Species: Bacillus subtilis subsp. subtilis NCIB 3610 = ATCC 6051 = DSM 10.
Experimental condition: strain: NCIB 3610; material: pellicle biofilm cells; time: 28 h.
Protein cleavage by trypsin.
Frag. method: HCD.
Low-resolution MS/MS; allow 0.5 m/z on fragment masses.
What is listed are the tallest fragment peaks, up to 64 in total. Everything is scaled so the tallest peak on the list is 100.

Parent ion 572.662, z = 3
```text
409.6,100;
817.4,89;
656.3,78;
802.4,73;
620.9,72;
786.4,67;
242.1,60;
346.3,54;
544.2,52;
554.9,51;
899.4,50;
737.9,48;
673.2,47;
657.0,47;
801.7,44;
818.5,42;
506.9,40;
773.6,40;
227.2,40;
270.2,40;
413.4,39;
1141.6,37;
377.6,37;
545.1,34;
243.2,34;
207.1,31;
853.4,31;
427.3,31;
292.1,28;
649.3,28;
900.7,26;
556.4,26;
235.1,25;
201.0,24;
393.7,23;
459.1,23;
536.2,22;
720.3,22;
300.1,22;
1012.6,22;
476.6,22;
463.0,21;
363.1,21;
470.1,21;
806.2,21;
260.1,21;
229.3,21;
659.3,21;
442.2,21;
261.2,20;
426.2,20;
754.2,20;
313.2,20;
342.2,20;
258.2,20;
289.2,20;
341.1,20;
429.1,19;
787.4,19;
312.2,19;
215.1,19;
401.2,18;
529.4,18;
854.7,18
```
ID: unidentified